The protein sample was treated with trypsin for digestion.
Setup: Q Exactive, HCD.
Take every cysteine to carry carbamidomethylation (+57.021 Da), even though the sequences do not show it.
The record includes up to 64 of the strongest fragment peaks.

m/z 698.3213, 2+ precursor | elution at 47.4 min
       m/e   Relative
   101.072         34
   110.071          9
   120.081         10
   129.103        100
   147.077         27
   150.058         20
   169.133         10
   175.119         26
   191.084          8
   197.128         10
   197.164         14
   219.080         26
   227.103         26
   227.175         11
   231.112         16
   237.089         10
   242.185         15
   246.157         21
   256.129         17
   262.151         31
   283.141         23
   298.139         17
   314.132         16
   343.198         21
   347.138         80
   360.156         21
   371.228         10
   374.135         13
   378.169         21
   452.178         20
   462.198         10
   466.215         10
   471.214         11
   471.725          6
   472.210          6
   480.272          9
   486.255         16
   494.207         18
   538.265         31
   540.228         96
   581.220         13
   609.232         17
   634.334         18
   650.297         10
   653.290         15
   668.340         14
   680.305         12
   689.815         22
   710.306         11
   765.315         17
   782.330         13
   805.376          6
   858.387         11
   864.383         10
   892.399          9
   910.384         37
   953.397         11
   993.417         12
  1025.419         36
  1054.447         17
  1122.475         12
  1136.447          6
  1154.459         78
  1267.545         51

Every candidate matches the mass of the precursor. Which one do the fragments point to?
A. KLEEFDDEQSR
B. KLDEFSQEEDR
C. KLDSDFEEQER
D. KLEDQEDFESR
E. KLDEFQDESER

Option D. Looking at matched b and y ions, we get 7 for A, 6 for B, 4 for C, 13 for D and 6 for E.

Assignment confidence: 99%
Explained peaks: 175.119 -> y1, 262.151 -> y2, 538.265 -> y4, 653.290 -> y5, 782.330 -> y6, 910.384 -> y7, 1025.419 -> y8, 1154.459 -> y9, 1267.545 -> y10, 242.185 -> b2, 371.228 -> b3, 486.255 -> b4, 858.387 -> b7, 765.315 -> y6-NH3, 1136.447 -> y9-H2O, 689.815 -> precursor-NH3++, 101.072 -> immonium Q, 120.081 -> immonium F